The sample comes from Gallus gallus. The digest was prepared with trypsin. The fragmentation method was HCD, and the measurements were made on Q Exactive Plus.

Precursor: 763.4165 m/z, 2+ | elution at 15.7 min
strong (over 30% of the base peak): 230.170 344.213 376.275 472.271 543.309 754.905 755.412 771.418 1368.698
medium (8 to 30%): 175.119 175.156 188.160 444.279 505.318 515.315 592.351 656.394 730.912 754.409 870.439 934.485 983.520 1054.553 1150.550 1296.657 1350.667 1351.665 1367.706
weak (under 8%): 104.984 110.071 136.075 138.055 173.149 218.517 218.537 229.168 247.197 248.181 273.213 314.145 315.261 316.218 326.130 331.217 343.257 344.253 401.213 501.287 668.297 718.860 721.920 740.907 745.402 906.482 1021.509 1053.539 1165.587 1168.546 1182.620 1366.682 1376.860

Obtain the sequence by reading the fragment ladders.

Precursor m/z 763.4165 at 2+ works out to 1524.818 Da neutral mass.

y ladder, starting at 19.018 for water plus a proton, read from the C-terminus:
y1 376.275: +357.257 = K(+229.16)
y2 505.318: +129.043 = E
y3 592.351: +87.033 = S
y4 755.412: +163.061 = Y
y5 870.439: +115.027 = D
y6 983.520: +113.081 = L/I
y7 1054.553: +71.033 = A
y8 1182.620: +128.067 = Q
Last y ion to MH+: 343.21 = N with the terminal +229.16

b ladder from the N-terminus, baseline proton = 1.007:
b1 344.213: +343.206 = N with the terminal +229.16
b2 472.271: +128.058 = Q
b3 543.309: +71.038 = A
b4 656.394: +113.085 = L/I
b5 771.418: +115.024 = D
b6 934.485: +163.067 = Y
b7 1021.509: +87.024 = S
b8 1150.550: +129.041 = E
Taking water and the last b ion from MH+ leaves 357.27 = K(+229.16)

Record: peptide (+229.16)-NQALDYSEK(+229.16), matched; mass 1524.819 Da, calculated. Telling L from I takes more than these masses.

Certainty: 99%
Labelled peaks: 376.275 = y1 | 505.318 = y2 | 592.351 = y3 | 755.412 = y4 | 870.439 = y5 | 983.520 = y6 | 1054.553 = y7 | 1182.620 = y8 | 344.213 = b1 | 472.271 = b2 | 543.309 = b3 | 656.394 = b4 | 771.418 = b5 | 934.485 = b6 | 1021.509 = b7 | 1150.550 = b8 | 1165.587 = y8-17 | 316.218 = a1 | 444.279 = a2 | 515.315 = a3 | 906.482 = a6 | 754.409 = precursor-18^2 | 754.905 = precursor-17^2 | 136.075 = imm. Y | 230.170 = tag ion